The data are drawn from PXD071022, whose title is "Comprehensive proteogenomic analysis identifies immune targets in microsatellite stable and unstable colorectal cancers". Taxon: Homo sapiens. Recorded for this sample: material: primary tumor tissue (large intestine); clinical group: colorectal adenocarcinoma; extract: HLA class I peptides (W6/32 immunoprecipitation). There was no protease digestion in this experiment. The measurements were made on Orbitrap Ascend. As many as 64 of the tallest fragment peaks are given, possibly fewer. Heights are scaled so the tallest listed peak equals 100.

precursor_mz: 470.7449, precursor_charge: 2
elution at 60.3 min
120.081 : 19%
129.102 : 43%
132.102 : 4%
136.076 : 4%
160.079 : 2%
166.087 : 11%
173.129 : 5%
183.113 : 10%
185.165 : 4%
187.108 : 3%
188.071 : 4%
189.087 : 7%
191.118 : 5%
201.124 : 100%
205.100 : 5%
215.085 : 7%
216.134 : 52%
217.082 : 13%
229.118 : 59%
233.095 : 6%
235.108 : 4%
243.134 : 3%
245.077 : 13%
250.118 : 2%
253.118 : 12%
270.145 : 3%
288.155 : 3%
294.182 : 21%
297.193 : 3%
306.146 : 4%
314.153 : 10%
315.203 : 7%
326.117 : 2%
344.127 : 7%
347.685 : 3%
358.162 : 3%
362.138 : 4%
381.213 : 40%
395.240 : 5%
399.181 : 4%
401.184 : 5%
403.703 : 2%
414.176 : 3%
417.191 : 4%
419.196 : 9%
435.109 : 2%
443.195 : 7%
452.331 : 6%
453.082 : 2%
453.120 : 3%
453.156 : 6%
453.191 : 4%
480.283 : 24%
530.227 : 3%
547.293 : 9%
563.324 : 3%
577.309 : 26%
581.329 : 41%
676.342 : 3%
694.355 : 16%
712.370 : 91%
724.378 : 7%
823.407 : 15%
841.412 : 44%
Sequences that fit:
#1 VEMTVSKF	confident
Mods: none
Elemental formula: C42H69N9O13S
Theoretical neutral mass: 939.4736 Da
Precursor error: +1.8 ppm
Explained intensity: 71%
Backbone bonds with an ion: 7 of 7
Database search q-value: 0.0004
Protein match: Queuine tRNA-ribosyltransferase accessory subunit 2 (QTRT2, Q9H974)
Stretches of unproven order: none
Fragment ions:
166.087 → y1
294.182 → y2
381.213 → y3
480.283 → y4
581.329 → y5
712.370 → y6
841.412 → y7
229.118 → b2
563.324 → y5-H2O
694.355 → y6-H2O
347.685 → y6-H2O++
823.407 → y7-H2O
443.195 → b4-H2O
201.124 → a2
187.108 → VS internal
205.100 → MT-CO internal
215.085 → MT-H2O internal
216.134 → SK internal
233.095 → MT internal
270.145 → TVS-H2O internal
288.155 → TVS internal
297.193 → VSK-H2O internal
315.203 → VSK internal
344.127 → EMT-H2O internal
362.138 → EMT internal
419.196 → MTVS internal
120.081 → imm(F)